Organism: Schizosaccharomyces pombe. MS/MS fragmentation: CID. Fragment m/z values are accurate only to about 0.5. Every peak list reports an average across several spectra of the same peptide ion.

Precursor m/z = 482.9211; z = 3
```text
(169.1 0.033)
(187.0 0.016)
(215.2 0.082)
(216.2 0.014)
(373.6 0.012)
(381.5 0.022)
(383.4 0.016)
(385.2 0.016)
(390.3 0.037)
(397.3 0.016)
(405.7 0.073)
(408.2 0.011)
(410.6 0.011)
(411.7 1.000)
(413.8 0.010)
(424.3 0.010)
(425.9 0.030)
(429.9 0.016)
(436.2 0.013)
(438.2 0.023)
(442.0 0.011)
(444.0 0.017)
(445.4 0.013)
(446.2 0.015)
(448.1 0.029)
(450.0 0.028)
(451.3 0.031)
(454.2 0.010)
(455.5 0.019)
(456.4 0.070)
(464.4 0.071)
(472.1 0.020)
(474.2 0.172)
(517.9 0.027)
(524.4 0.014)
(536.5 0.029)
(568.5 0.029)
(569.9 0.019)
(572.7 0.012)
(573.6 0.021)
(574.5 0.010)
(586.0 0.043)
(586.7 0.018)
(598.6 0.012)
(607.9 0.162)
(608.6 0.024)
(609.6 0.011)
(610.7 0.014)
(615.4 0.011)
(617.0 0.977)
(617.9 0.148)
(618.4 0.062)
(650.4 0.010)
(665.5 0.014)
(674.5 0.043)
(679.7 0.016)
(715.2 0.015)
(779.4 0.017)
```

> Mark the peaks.
390.3 -> y7^2+; 425.9 -> y8^2+; 517.9 -> y10^2+; 568.5 -> y11^2+; 617.0 -> y12^2+; 674.5 -> y13^2+; 215.2 -> b2; 474.2 -> y9-NH3^2+; 607.9 -> y12-H2O^2+; 411.7 -> b9^2+ or y12^3+

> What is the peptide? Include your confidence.
VDPTALAPGHHFGK (99%)

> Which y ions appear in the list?
y7, y8, y10, y11, y12 and y13.

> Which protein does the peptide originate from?
Tripeptidyl-peptidase 2 homolog (tpp2, Q9UT05), residues 605 to 618.

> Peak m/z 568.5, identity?
At m/z 568.5: y11^2+, corresponding to the last 11 residues (TALAPGHHFGK), charge 2+.